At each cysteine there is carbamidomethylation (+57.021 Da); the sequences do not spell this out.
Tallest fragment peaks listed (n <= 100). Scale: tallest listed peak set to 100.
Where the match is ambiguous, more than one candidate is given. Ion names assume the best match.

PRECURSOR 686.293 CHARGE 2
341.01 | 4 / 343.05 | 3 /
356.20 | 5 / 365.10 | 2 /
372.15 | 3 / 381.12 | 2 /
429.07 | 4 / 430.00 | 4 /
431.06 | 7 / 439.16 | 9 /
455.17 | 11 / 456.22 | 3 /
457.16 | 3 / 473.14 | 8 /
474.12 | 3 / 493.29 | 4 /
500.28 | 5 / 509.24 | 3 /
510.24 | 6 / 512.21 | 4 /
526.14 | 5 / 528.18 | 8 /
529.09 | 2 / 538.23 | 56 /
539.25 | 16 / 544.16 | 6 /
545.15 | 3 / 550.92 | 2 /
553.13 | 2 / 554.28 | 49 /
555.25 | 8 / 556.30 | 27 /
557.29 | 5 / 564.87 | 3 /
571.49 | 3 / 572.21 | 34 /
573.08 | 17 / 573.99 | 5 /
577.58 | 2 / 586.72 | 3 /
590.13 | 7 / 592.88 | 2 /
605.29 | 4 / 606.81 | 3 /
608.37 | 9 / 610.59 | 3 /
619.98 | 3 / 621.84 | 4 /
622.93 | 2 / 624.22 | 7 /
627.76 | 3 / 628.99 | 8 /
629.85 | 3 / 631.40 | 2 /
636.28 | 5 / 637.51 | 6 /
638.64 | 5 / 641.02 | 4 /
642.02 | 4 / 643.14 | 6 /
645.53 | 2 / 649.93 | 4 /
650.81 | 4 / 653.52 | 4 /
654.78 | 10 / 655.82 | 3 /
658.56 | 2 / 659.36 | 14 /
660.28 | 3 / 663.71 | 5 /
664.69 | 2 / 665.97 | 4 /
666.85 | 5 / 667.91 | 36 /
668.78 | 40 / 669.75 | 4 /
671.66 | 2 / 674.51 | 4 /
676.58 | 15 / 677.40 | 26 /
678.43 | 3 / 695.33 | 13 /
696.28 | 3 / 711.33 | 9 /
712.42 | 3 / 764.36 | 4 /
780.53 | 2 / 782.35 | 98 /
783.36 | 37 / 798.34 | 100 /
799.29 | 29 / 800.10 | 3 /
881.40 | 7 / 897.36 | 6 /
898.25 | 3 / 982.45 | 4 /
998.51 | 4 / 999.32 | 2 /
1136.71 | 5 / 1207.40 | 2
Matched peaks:
m/z 365.10: y3
m/z 372.15: b3-H2O
m/z 473.14: b4-H2O
m/z 474.12: b4-H2O isotope
m/z 493.29: y4
m/z 572.21: b5-H2O
m/z 573.08: b5-H2O isotope
m/z 608.37: y5
m/z 659.36: b6-H2O
m/z 660.28: b6-H2O isotope
m/z 695.33: y6
m/z 696.28: y6 isotope
m/z 782.35: y7
m/z 783.36: y7 isotope
m/z 881.40: y8
m/z 982.45: y9
Suggested sequence: EPM(diox)TVSSDQM(ox)AK (fairly high, 85%)
PTMs: dioxidation on M3 and oxidation on M10 | Chemical formula: C53H90N14O24S2 | Monoisotopic mass: 1370.5694 Da | Matched intensity: 27% | Bond coverage: 7 of 11 | Neutral mass: 1370.571 Da | Order taken from the database: E1-M3, M10-K12

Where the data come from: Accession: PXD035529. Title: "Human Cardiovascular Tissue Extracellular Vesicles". Sample conditions: organism: Homo sapiens; material: aortic valve tissue extracellular vesicles. Proteins were proteolysed with trypsin. Instrument: Orbitrap Fusion Lumos, CID. Fragment masses are of low resolution, good to about 0.5 m/z.